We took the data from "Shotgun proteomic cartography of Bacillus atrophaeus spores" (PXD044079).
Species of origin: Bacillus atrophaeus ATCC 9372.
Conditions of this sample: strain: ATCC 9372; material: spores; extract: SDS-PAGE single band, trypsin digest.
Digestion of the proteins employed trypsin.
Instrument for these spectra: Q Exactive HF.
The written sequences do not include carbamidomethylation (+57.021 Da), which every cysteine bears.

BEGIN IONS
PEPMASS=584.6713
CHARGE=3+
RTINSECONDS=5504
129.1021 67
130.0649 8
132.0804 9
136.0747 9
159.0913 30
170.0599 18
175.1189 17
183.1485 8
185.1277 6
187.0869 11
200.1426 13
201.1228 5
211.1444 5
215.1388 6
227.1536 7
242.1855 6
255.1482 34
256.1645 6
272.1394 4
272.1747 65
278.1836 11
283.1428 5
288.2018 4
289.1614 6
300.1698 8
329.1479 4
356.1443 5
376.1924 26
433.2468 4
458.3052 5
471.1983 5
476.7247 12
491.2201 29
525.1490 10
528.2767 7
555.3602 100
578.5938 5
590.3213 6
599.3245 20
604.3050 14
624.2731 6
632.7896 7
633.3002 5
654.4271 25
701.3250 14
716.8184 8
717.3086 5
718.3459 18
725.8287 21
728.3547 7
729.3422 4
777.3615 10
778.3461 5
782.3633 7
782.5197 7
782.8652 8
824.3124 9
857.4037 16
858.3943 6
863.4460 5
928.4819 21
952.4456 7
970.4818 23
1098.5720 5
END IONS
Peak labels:
  175.1189 y1
  458.3052 y4
  555.3602 y5
  278.1836 y5^2
  654.4271 y6
  782.5197 y7
  528.2767 b6
  728.3547 b8
  857.4037 b9
  970.4818 b10
  1098.5720 b11
  590.3213 b12-18^2
Ranking:
1. GGGDKLAEELKVPLLGR - 0.99
Mods: none; Elemental formula: C77H134N22O24; Calculated mass: 1750.9941 Da; Share of listed intensity explained: 26%; Bond coverage: 8 of 16; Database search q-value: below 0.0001; Taxon: Bacillus atrophaeus; Order taken from the database: G1-L6, A7-E8, L14-G16